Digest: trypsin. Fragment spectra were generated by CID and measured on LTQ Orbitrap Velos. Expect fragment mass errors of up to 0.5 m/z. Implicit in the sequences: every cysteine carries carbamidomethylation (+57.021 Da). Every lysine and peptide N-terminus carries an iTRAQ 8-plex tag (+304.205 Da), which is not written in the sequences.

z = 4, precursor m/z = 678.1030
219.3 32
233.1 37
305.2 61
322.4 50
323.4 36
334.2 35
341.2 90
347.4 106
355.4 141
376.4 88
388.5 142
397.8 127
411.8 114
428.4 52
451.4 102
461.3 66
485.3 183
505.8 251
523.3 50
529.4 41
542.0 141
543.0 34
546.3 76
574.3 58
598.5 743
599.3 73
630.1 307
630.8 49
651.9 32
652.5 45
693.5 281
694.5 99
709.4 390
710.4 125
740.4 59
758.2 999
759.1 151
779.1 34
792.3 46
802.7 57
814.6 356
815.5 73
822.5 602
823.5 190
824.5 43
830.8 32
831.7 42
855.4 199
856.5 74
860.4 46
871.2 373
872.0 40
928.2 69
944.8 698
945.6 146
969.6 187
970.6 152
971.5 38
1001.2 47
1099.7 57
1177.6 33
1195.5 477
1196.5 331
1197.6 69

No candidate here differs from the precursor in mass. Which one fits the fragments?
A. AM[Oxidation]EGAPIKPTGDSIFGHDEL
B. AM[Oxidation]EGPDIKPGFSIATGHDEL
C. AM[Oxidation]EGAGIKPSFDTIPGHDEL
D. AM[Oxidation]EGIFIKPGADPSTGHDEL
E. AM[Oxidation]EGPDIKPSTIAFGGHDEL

D fits best.

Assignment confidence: firm, 99%
Ion assignments:
855.4: y8
428.4: y8^2
1195.5: y12
598.5: y12^2
814.6: y13^2
871.2: y14^2
944.8: y15^2
630.1: y15^3
1001.2: y16^2
376.4: b1
523.3: b2
709.4: b4
355.4: b4^2
822.5: b5
411.8: b5^2
969.6: b6
485.3: b6^2
542.0: b7^2
928.2: b12^2
740.4: y7-H2O
1177.6: y12-H2O
758.2: b8^2 or y7
710.4: b4 M+1
823.5: b5 M+1
856.5: y8 M+1
1196.5: y12 M+1